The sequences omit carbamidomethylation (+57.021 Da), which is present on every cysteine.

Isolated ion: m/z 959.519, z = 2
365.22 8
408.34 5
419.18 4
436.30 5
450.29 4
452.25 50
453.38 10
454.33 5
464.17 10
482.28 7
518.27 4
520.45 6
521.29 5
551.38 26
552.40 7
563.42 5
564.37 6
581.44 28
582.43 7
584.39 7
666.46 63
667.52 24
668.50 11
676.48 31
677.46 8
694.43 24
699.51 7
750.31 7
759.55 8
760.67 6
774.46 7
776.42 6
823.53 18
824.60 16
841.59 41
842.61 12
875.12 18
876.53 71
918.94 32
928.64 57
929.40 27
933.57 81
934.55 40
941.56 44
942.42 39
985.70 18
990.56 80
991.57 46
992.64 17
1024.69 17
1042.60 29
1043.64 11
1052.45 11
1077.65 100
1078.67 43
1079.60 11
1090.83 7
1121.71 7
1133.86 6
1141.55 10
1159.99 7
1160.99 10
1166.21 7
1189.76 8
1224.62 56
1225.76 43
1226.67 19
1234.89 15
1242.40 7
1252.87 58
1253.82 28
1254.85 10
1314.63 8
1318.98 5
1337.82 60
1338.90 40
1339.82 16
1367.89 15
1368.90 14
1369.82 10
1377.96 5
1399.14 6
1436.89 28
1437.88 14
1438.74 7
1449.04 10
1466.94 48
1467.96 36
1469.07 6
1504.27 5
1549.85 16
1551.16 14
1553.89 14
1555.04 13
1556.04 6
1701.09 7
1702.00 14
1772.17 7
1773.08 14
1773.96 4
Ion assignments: 365.22 -> y3; 452.25 -> y4; 551.38 -> y5; 666.46 -> y6; 876.53 -> y8; 933.57 -> y9; 990.56 -> y10; 1077.65 -> y11; 1224.62 -> y12; 1337.82 -> y13; 1436.89 -> y14; 1549.85 -> y15; 482.28 -> b5; 581.44 -> b6; 694.43 -> b7; 841.59 -> b8; 928.64 -> b9; 985.70 -> b10; 1042.60 -> b11; 1252.87 -> b13; 1367.89 -> b14; 1466.94 -> b15; 1553.89 -> b16; 1701.09 -> b17; 563.42 -> b6-H2O; 676.48 -> b7-H2O; 823.53 -> b8-H2O; 1024.69 -> b11-H2O; 1121.71 -> b12-H2O; 453.38 -> y4 13C; 552.40 -> y5 13C; 582.43 -> b6 13C; 667.52 -> y6 13C; 842.61 -> b8 13C; 934.55 -> y9 13C; 991.57 -> y10 13C; 1043.64 -> b11 13C; 1078.67 -> y11 13C; 1225.76 -> y12 13C; 1253.82 -> b13 13C; 1338.90 -> y13 13C; 1368.90 -> b14 13C; 1437.88 -> y14 13C; 1467.96 -> b15 13C; 1555.04 -> b16 13C
Putative IDs:
#1 GPTILVLM[Oxidation]SGGPIDVSFAK, confident
Modified residues: oxidation on M8
Formula: C87H144N20O26S
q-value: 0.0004
Observed mass: 1917.023 Da

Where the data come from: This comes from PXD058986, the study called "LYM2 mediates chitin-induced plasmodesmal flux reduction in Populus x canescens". The analysed material came from Populus tremula x Populus alba. Sample details: strain: INRA 717-1B4; material: leaf; extract: chitin bead affinity pull-down, SDS-PAGE gel slice in-gel tryptic digest. For digestion, trypsin was used. These spectra were measured on LTQ Orbitrap Velos. Low-resolution MS/MS; allow 0.5 m/z on fragment masses.